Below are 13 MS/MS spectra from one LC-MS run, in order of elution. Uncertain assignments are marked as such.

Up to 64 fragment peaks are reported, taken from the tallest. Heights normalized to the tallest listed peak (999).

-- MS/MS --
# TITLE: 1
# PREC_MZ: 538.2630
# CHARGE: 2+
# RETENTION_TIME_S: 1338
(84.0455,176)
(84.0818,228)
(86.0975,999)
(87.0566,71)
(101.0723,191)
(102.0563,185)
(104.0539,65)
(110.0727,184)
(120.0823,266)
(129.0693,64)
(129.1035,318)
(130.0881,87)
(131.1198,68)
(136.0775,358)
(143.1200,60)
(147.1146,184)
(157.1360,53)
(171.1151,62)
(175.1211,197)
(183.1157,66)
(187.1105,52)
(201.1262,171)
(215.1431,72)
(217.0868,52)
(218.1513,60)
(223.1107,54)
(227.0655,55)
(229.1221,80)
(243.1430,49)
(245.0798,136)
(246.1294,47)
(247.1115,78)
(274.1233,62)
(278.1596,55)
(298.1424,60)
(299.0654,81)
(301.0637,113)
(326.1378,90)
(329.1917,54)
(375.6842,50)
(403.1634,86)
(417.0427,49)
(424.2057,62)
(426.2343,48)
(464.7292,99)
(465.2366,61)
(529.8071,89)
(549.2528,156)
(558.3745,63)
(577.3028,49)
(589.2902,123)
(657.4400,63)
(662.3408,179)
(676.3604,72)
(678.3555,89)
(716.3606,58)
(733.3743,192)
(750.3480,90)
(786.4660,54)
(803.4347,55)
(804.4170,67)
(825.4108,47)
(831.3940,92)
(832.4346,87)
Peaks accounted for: y(1)+ +R (175.12); y(6)+ (716.36); y(7)+ +D (831.39); y(8)++ +P (464.73); imm E-H2O (84.05); imm E (102.06); imm F (120.08)
Candidate peptides:
1. FPDEVDTPR: 0.65

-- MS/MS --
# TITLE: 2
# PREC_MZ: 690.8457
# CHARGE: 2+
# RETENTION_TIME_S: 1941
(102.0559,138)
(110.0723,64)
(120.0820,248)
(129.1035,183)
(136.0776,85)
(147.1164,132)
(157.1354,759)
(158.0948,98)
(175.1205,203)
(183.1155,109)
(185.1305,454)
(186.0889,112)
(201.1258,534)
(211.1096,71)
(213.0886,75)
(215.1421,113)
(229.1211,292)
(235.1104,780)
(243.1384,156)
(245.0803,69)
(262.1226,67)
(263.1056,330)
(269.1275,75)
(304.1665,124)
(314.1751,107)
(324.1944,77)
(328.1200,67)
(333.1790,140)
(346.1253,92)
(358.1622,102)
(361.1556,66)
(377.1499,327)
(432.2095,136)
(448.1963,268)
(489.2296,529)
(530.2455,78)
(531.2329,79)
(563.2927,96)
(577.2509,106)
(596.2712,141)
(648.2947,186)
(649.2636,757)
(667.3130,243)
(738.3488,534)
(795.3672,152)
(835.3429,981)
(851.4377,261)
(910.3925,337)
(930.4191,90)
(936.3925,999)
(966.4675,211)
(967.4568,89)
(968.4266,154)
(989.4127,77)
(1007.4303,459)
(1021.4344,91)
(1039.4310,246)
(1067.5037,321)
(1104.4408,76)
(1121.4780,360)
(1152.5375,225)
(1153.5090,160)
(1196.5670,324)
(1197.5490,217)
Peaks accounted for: y(1)+ +R (175.12); y(2)+ +E (304.17); y(4)+ +YE (596.27); y(5)+ +A (667.31); y(6)+ +A (738.35); y(7)+ +I (851.44); y(8)+ +D (966.47); y(9)+ +T (1067.50); y(10)+ +E (1196.57); b(2)+ +AI (185.13); b(3)+ +E (314.18); b(5)+ +TD (530.25); y(1)-NH3+ (158.09); a(2)+ (157.14); int ETD-H2O (328.12); int ETD (346.13); imm E (102.06); imm Y (136.08)
Candidate peptides:
1. AIETDIAAYEER: 0.99
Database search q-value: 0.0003

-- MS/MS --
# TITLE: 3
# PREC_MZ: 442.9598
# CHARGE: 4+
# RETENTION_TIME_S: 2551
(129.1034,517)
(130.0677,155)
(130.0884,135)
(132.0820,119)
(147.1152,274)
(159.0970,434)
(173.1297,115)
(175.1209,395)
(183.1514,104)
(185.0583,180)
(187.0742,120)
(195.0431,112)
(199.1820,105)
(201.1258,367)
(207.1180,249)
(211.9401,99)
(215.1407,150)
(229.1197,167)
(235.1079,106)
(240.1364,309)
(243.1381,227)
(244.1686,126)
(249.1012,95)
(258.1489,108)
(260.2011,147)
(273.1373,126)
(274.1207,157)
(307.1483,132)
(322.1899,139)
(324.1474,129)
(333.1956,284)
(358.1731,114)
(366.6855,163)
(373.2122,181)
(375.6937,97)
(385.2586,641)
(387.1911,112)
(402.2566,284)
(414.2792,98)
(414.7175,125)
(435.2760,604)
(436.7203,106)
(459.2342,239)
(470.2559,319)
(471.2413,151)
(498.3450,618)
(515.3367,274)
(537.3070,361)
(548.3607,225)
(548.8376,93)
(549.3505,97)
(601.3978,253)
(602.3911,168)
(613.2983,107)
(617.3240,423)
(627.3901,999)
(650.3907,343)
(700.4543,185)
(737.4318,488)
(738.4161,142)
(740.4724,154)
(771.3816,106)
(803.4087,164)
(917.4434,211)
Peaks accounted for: y(1)+ +K (147.12); y(2)+ +W (333.20); y(3)+ +H (470.26); y(4)+ +F (617.32); y(5)+ +W (803.41); y(6)+ +N (917.44); y(6)++ (459.23); y(1)-H2O+ (129.10); y(1)-NH3+ (130.09)
Candidate peptides:
1. DNNHSQGVNWFHWK: 0.90
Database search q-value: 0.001

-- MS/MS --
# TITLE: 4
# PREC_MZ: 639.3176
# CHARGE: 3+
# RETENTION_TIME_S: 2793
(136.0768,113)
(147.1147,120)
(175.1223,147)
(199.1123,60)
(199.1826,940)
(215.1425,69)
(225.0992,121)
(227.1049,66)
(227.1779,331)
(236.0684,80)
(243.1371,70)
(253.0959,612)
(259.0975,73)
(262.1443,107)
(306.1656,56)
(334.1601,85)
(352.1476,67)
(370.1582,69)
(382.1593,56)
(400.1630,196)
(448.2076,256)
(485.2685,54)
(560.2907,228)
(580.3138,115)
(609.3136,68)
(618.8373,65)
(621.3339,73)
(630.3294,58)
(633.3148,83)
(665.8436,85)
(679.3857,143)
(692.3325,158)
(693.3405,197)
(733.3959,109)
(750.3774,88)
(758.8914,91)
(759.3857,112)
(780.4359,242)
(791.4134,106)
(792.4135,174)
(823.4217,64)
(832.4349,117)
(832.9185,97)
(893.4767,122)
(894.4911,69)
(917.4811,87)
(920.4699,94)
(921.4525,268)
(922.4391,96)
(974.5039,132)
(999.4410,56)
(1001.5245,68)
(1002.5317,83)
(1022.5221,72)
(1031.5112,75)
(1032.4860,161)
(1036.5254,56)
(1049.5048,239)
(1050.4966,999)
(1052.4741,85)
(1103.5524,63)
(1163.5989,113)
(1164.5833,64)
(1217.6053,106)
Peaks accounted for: y(1)+ +R (175.12); y(4)+ +YLE (580.31); y(5)+ +V (679.39); y(6)+ +T (780.44); y(7)+ +H (917.48); y(8)+ +G (974.50); y(9)+ +E (1103.55); y(10)+ +N (1217.61); y(10)++ (609.31); y(11)++ +L (665.84); y(12)++ +W (758.89); y(13)++ +F (832.43); b(2)+ +DH (253.10); b(3)+ +F (400.16); b(8)+ (999.44); y(12)-NH3++ (750.38); y(13)-H2O++ (823.42); b(3)-H2O+ (382.16); a(2)+ (225.10); p-H2O+++ (633.31); imm Y (136.08)
Candidate peptides:
1. DHFWLNEGHTVYLER: 0.99
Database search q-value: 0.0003

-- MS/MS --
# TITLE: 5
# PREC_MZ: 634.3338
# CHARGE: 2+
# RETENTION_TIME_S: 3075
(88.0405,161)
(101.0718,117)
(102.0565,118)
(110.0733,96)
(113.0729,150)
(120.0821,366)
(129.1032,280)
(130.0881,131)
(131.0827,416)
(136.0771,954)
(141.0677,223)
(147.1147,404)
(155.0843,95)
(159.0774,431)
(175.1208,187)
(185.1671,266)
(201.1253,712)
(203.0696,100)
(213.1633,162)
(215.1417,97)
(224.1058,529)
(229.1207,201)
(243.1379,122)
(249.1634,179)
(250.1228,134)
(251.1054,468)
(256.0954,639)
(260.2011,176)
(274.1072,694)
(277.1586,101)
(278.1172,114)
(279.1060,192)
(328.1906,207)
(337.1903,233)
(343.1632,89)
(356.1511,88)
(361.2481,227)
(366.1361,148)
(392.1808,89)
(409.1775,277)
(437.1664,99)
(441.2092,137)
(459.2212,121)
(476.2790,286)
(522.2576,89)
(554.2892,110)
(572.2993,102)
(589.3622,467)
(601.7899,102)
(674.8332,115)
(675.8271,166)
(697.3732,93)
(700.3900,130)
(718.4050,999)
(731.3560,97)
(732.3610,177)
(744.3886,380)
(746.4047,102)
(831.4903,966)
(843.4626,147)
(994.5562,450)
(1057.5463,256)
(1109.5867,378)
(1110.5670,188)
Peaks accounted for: y(1)+ +K (147.11); y(2)+ +I (260.20); y(3)+ +T (361.25); y(4)+ +D (476.28); y(5)+ +L (589.36); y(6)+ +E (718.41); y(7)+ +L (831.49); y(8)+ +Y (994.56); y(9)+ +D (1109.59); b(2)+ +AS (159.08); b(3)+ +D (274.11); b(4)+ +Y (437.17); y(1)-H2O+ (129.10); y(1)-NH3+ (130.09); y(6)-H2O+ (700.39); b(2)-H2O+ (141.07); b(3)-H2O+ (256.10); a(2)+ (131.08); a(4)+ (409.18); int LD-CO (201.13); int SD (203.07); int TI (215.14); int LD (229.12); int LE (243.14); int YL-CO (249.16); int YL (277.16); int SDY (366.14); imm D (88.04); imm E (102.06); imm Y (136.08)
Candidate peptides:
1. ASDYLELDTIK: 0.99
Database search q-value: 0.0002

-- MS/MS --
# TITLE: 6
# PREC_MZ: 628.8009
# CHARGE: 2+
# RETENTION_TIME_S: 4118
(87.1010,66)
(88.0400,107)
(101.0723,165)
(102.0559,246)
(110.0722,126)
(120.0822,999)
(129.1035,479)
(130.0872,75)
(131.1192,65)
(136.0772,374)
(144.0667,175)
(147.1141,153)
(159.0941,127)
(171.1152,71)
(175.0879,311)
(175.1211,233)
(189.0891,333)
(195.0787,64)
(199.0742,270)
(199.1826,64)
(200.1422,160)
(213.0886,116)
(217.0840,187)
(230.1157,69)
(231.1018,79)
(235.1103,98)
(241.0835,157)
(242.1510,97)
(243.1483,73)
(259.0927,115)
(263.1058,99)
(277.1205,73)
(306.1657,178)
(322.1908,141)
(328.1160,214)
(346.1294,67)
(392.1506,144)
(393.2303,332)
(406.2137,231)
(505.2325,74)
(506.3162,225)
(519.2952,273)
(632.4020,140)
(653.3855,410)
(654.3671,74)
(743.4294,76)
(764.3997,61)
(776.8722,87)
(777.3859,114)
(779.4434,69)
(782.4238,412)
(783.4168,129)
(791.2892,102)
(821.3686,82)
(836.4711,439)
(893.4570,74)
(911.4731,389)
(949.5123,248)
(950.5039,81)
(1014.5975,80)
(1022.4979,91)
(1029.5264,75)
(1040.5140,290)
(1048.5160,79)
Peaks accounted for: y(1)+ +R (175.12); y(2)+ +F (322.19); y(3)+ +A (393.23); y(4)+ +L (506.32); y(5)+ +F (653.39); y(6)+ +E (782.42); y(7)+ +E (911.47); y(8)+ +E (1040.51); b(2)+ +DT (217.08); b(3)+ +E (346.13); y(7)-H2O+ (893.46); y(8)-H2O+ (1022.50); b(2)-H2O+ (199.07); b(3)-H2O+ (328.12); a(1)+ (88.04); a(2)+ (189.09); int TE-H2O (213.09); int TE (231.10); int EF (277.12); imm E (102.06); imm F (120.08)
Candidate peptides:
1. DTEEEFLAFR: 0.99
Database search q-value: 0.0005

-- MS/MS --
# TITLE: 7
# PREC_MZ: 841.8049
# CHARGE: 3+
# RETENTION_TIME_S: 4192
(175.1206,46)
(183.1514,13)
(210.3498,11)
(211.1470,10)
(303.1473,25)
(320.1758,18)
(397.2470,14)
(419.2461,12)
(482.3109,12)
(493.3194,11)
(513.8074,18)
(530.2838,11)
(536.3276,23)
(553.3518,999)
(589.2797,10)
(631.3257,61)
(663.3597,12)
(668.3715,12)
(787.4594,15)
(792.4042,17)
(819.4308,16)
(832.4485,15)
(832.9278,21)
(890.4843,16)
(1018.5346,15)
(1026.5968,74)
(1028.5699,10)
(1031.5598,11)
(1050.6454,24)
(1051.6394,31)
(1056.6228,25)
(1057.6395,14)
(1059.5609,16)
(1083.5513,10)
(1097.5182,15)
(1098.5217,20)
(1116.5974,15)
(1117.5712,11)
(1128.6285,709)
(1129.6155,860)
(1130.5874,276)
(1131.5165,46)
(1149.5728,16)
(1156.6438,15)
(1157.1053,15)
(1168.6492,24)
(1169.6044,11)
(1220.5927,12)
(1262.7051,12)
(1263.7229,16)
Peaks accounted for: y(1)+ +R (175.12); y(4)+ +PPL (482.31); y(7)+ +PAH (787.46); y(10)+ +PAA (1026.60); y(10)++ (513.81); y(23)++ (1156.64); b(2)+ +LP (211.15); b(11)+ (1083.55); a(2)+ (183.15)
Candidate peptides:
1. LPPVGSTASLC[Carbamidomethyl]VSQVPAAPAHPPLR as its M+1 isotope: 0.75

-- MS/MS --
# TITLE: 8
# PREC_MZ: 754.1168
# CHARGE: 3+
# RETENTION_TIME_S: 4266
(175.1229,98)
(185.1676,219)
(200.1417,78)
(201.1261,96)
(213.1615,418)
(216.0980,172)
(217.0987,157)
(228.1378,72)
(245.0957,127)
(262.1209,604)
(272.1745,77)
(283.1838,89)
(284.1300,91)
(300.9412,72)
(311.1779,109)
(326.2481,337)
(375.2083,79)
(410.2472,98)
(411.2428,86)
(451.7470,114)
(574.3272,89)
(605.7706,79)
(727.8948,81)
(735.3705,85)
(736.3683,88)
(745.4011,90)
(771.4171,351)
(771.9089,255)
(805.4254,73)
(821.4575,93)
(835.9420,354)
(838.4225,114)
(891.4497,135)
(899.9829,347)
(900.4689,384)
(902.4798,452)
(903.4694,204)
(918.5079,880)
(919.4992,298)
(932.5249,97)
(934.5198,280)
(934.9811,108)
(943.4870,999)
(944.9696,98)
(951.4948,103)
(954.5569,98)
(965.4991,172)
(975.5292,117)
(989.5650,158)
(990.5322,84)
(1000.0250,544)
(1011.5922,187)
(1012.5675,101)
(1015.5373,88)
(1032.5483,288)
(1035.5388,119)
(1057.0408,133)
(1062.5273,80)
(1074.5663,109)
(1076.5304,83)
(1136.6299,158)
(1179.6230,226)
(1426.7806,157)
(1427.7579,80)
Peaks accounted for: y(1)+ +R (175.12); y(8)+ (805.43); y(9)+ +P (902.48); y(9)++ (451.75); y(14)+ (1426.78); y(16)++ +SK (821.46); y(18)++ +PP (918.51); b(2)+ +IV (213.16); b(3)+ +L (326.25); a(2)+ (185.17); int PPSK (410.25)
Candidate peptides:
1. IVLVPPSKPTVNIPSSATIGNR: 0.90
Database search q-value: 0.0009

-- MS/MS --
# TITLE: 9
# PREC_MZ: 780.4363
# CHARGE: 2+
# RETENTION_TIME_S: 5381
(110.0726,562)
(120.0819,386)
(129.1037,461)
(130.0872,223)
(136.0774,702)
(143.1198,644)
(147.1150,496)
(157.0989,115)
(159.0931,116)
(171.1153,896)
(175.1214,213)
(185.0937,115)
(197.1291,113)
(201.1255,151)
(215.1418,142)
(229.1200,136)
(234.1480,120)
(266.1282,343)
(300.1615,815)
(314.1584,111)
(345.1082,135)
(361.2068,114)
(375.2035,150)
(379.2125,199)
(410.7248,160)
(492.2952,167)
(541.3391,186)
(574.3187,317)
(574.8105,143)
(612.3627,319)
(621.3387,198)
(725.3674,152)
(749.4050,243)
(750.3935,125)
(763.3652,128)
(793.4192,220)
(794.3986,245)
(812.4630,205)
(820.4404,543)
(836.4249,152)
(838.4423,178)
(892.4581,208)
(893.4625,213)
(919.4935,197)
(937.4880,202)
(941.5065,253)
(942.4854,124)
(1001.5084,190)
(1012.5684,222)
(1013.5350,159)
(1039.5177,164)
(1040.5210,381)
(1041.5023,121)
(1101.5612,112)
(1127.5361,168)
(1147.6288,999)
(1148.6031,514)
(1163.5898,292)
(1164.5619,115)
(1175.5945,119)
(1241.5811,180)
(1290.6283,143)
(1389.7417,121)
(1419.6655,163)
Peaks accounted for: y(1)+ +K (147.12); y(7)+ (937.49); y(9)+ +PL (1147.63); y(9)++ (574.32); y(11)+ +EL (1389.74); b(2)+ +AV (171.12); b(3)+ +E (300.16); y(1)-H2O+ (129.10); y(1)-NH3+ (130.09); b(5)-H2O+ (492.30); a(2)+ (143.12); int PLTHFE (725.37); imm H (110.07); imm F (120.08); imm Y (136.08)
Candidate peptides:
1. AVELPLTHFELYK: 0.60

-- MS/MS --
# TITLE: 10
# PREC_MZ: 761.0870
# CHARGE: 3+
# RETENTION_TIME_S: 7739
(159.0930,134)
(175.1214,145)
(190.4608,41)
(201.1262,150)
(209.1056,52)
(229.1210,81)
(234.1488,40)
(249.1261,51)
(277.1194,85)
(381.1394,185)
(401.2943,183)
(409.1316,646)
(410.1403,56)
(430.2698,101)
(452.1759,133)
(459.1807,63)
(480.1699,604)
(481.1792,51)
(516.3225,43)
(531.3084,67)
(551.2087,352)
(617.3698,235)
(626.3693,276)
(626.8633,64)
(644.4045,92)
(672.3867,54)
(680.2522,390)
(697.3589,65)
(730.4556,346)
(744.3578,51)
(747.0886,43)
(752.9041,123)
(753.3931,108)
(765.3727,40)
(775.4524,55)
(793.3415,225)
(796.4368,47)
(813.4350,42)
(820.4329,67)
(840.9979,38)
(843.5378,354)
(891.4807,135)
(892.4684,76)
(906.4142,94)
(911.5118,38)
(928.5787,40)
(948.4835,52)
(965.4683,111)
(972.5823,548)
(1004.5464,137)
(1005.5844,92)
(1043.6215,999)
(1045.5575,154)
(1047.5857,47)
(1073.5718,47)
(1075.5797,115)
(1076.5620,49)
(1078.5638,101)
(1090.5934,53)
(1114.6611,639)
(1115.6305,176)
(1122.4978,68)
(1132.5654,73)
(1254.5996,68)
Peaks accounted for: nothing assigned
Candidate peptides: no peptide assigned

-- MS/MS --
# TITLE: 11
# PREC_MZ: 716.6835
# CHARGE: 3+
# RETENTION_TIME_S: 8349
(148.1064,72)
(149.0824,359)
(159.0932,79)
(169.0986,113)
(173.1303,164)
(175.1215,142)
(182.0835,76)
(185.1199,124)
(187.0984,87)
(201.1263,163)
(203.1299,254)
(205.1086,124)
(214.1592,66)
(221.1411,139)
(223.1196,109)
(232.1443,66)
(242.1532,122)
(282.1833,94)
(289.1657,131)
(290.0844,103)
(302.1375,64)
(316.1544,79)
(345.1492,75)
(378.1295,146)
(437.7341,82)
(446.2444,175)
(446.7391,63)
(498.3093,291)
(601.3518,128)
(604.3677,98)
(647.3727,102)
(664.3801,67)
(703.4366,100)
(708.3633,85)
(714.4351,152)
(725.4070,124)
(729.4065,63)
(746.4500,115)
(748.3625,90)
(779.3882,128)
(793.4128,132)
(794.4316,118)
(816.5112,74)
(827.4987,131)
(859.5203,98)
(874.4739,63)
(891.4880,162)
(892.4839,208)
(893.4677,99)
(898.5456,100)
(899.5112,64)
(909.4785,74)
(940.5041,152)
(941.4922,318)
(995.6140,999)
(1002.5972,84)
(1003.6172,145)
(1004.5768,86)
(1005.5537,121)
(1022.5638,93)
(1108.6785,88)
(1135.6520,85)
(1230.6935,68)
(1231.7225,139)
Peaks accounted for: y(5)+ (647.37); y(6)+ +V (746.45); y(7)+ +L (859.52); y(9)+ +EF (1135.65); b(3)+ +SDV (302.14); y(6)-NH3+ (729.41)
Candidate peptides:
1. SDVYC[Carbamidomethyl]EVC[Carbamidomethyl]EFLVKEVTK[Carbamyl]: 0.40

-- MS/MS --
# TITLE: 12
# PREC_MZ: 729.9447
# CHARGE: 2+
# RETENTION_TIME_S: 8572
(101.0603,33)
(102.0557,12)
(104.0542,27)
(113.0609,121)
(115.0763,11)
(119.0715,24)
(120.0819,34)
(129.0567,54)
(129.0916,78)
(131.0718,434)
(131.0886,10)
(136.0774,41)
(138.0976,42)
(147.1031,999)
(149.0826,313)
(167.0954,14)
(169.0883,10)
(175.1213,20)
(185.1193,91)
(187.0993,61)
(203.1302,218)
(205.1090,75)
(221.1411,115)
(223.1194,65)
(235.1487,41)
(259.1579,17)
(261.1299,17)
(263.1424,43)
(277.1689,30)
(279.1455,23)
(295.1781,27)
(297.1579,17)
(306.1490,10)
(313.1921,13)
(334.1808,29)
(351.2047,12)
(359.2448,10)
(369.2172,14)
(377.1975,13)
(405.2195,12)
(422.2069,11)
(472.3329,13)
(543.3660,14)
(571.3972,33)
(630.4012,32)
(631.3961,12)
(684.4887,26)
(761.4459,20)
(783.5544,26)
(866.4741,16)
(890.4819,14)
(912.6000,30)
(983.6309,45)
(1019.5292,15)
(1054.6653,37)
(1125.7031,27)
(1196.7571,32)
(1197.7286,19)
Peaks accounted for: y(1)+ +R (175.12); y(5)+ (571.40); y(6)+ +L (684.49); y(7)+ +V (783.55); y(8)+ +E (912.60); y(9)+ +A (983.63); y(10)+ +A (1054.67); y(11)+ +A (1125.70); y(12)+ +A (1196.76); b(2)+ +VY (263.14); b(3)+ +A (334.18); b(4)+ +A (405.22); a(2)+ (235.15); imm E (102.06); imm Y (136.08)
Candidate peptides:
1. VYAAAAEVLGLILR: 0.90
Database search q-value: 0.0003

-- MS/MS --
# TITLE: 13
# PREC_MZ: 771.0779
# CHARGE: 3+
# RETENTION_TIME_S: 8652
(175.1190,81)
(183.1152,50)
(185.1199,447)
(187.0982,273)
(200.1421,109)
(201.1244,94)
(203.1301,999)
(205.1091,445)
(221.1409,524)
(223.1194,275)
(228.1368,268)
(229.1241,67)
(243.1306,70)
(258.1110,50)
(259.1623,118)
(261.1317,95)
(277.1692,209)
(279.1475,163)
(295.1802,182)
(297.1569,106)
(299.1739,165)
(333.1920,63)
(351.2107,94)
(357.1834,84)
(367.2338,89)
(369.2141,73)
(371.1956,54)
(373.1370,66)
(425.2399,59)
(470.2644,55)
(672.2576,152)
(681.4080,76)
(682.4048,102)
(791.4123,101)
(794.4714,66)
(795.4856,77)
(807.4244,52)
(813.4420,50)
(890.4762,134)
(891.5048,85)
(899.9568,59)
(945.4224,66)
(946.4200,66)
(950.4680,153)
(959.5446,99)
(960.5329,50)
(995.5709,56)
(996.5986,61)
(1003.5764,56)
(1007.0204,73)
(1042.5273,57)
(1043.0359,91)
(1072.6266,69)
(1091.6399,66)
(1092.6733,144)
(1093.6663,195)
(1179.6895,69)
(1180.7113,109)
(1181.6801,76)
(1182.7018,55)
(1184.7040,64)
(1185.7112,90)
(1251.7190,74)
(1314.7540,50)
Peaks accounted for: y(7)+ (791.41); y(8)+ +V (890.48); y(9)+ +I (1003.58); y(17)++ (899.96); y(18)++ +T (950.47); y(19)++ +L (1007.02); y(20)++ +A (1042.53); b(2)+ +IN (228.14); b(3)+ +A (299.17); a(2)+ (200.14); y(20)++ M+1 (1043.04)
Candidate peptides:
1. INALTAASEAAC[Carbamidomethyl]LIVSVDETIK and a sodium ion in place of a proton (+21.982 Da), position not fixed by the fragments: 0.40

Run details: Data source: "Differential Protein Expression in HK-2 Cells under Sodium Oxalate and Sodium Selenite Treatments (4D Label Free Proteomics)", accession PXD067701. Species sampled: Homo sapiens. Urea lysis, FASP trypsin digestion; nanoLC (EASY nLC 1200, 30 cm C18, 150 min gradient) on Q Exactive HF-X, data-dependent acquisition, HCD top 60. Recorded for this sample: strain: HK-2; material: cells. Cleavage enzyme: trypsin. The fragmentation method was HCD.